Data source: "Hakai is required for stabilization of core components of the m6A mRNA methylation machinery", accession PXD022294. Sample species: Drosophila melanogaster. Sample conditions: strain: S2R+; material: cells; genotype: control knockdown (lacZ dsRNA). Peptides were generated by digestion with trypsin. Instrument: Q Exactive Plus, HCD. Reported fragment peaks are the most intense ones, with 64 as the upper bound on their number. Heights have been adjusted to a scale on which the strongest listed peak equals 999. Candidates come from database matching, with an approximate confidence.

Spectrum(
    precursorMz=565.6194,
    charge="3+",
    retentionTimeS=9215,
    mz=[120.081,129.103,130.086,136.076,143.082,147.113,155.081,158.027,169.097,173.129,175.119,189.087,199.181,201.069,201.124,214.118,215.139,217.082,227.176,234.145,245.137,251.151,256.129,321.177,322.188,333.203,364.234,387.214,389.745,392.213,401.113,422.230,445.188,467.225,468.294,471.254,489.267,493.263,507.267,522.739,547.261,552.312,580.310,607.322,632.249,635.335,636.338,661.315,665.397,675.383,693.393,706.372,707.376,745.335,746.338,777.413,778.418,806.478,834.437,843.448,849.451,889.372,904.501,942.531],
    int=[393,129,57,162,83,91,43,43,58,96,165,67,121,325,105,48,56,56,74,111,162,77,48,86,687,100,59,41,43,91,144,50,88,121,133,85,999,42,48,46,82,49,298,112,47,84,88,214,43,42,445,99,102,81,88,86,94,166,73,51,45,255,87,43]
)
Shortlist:
1. SEIHLLLC(+125.05)GDPGTSK: 0.99
PTMs: N-ethylmaleimide on C8
Molecular formula: C73H119N19O25S
Calculated mass: 1693.8345 Da
From protein: DNA replication licensing factor MCM4 (dpa, Q26454)
Residues: 504-518
What each peak is:
  129.103 y1-H2O
  130.086 y1-NH3
  147.113 y1
  155.081 PG internal
  189.087 a2
  199.181 LL-CO internal
  217.082 b2
  227.176 LL internal
  234.145 y2
  245.137 y5 2+
  251.151 IH internal
  256.129 PGT internal
  364.234 IHL internal
  392.213 y4
  401.113 C(+125.05)GD internal
  445.188 y8 2+
  467.225 b4
  471.254 y5-H2O
  489.267 y5
  552.312 a5
  580.310 b5
  661.315 y7
  665.397 a6
  675.383 b6-H2O
  693.393 b6
  806.478 b7
  889.372 y8